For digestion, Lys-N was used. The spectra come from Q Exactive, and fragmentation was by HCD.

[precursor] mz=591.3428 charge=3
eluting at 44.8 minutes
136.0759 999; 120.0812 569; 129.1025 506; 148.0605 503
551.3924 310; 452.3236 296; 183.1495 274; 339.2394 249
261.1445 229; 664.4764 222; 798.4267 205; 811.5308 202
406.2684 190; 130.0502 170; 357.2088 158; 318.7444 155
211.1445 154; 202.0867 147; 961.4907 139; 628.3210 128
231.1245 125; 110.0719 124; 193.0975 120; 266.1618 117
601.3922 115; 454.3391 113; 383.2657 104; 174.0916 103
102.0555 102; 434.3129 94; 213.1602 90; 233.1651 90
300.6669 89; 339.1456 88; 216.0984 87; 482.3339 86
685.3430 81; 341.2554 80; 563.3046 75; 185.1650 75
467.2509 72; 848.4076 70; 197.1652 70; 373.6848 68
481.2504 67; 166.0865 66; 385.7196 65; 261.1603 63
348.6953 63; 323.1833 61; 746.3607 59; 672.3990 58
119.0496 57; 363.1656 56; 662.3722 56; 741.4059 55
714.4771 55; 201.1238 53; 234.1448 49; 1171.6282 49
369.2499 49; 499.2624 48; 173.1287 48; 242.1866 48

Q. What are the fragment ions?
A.
  148.0605 y1 +E
  261.1445 y2 +L
  601.3922 y5 +KLV
  714.4771 y6 +I
  811.5308 y7 +P
  406.2684 y7 2+
  266.1618 b2 +KH
  481.2504 b4 +SQ
  628.3210 b5 +F
  741.4059 b6 +I
  798.4267 b7 +G
  961.4907 b8 +Y
  1171.6282 b10 +PI
  130.0502 y1-H2O
  183.1495 int(PI-CO)
  185.1650 int(LV-CO)
  211.1445 int(PI)
  213.1602 int(LV)
  216.0984 int(SQ)
  233.1651 int(FI-CO)
  242.1866 int(IK)
  261.1603 int(FI)
  339.2394 int(PIK)
  341.2554 int(KLV)
  363.1656 int(SQF)
  452.3236 int(PIKL)
  454.3391 int(IKLV)
  551.3924 int(PIKLV)
  664.4764 int(PIKLVL)
  102.0555 E immonium
  110.0719 H immonium
  120.0812 F immonium
  136.0759 Y immonium

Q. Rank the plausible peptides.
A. KHSQFIGYPIKLVLE
Match probability: 0.99